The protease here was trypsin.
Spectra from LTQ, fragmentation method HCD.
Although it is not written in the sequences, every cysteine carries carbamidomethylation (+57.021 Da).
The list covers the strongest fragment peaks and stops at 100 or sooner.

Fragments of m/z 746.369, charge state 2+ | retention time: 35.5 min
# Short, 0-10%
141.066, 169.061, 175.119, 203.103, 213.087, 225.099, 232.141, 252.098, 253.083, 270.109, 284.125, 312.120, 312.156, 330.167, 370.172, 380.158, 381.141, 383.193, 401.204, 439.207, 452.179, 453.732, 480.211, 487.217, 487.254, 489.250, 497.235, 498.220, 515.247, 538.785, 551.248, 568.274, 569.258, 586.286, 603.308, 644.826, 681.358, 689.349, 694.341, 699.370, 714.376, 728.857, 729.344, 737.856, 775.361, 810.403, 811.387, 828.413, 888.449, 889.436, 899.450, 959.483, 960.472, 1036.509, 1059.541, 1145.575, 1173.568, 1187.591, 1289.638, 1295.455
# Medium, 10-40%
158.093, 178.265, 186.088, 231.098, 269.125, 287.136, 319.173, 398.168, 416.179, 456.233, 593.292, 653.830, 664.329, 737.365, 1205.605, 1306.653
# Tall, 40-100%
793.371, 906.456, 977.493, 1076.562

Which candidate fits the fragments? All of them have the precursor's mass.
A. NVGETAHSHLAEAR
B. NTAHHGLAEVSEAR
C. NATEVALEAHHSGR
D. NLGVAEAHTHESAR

Best fit: C
How many b and y ions does each candidate match? 2 for A, 5 for B, 28 for C and 2 for D.

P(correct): 99%
Assignments:
  175.119 y1 +R
  232.141 y2 +G
  319.173 y3 +S
  456.233 y4 +H
  593.292 y5 +H
  664.329 y6 +A
  793.371 y7 +E
  906.456 y8 +L
  453.732 y8²⁺
  977.493 y9 +A
  489.250 y9²⁺
  1076.562 y10 +V
  538.785 y10²⁺
  1205.605 y11 +E
  603.308 y11²⁺
  1306.653 y12 +T
  653.830 y12²⁺
  689.349 y13²⁺ +A
  186.088 b2 +NA
  287.136 b3 +T
  416.179 b4 +E
  515.247 b5 +V
  586.286 b6 +A
  699.370 b7 +L
  828.413 b8 +E
  899.450 b9 +A
  1036.509 b10 +H
  1173.568 b11 +H
  439.207 y4-NH3
  775.361 y7-H2O
  888.449 y8-H2O
  889.436 y8-NH3
  959.483 y9-H2O
  960.472 y9-NH3
  1059.541 y10-NH3
  1187.591 y11-H2O
  1289.638 y12-NH3
  644.826 y12-H2O²⁺
  169.061 b2-NH3
  269.125 b3-H2O
  270.109 b3-NH3
  398.168 b4-H2O
  497.235 b5-H2O
  498.220 b5-NH3
  568.274 b6-H2O
  569.258 b6-NH3
  681.358 b7-H2O
  810.403 b8-H2O
  811.387 b8-NH3
  158.093 a2
  487.254 a5
  1145.575 a11
  737.365 parent-H2O²⁺
  737.856 parent-NH3²⁺
  203.103 int TE-CO
  213.087 int TE-H2O
  225.099 int HS
  231.098 int TE
  312.156 int TEV-H2O
  330.167 int TEV
  401.204 int ATEV